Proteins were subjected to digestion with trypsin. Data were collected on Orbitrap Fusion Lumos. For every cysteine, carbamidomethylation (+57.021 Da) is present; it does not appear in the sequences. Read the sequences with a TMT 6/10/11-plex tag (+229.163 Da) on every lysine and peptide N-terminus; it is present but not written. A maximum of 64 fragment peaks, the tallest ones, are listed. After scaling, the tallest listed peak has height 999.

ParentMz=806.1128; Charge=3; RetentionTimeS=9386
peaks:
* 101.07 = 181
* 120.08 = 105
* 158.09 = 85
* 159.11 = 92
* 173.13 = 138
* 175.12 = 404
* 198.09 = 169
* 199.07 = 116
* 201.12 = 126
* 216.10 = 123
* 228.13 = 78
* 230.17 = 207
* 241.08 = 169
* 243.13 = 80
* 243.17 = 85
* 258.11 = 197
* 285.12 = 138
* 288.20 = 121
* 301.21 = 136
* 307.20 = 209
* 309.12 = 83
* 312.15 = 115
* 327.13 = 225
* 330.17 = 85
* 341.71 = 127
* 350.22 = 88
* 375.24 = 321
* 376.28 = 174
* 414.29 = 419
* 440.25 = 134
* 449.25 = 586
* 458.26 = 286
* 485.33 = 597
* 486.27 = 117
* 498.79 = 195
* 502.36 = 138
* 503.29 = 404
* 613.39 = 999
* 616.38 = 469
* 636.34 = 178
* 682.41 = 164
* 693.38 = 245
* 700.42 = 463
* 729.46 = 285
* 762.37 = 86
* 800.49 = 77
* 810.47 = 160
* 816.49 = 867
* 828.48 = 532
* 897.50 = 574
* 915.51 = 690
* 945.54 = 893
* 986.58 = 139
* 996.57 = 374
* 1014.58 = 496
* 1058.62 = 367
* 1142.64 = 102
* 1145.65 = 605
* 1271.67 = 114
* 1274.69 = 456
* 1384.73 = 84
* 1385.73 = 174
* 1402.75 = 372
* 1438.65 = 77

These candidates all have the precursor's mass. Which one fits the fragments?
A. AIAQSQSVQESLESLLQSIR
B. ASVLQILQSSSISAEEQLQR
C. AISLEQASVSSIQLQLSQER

Choice A (AIAQSQSVQESLESLLQSIR). b and y ions matched to peaks: 22 for A, 2 for B and 3 for C.

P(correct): 0.99
Matched peaks:
101.07 → immonium Q
158.09 → y1-NH3
173.13 → int. SL-CO
175.12 → y1
198.09 → int. QS-H2O
201.12 → int. SL
216.10 → int. QS
228.13 → int. VQ
230.17 → intact tag
243.13 → int. LE
258.11 → int. QE
288.20 → y2
301.21 → b1
312.15 → int. ESL-H2O
330.17 → int. ESL
375.24 → y3
414.29 → b2
485.33 → b3
486.27 → y4-NH3
503.29 → y4
613.39 → b4
616.38 → y5
682.41 → b5-H2O
700.42 → b5
729.46 → y6
810.47 → b6-H2O
816.49 → y7
828.48 → b6
897.50 → b7-H2O
915.51 → b7
945.54 → y8
986.58 → a8
996.57 → b8-H2O
1014.58 → b8
1058.62 → y9
1142.64 → b9
1145.65 → y10
1271.67 → b10
1274.69 → y11
1385.73 → y12-NH3
1402.75 → y12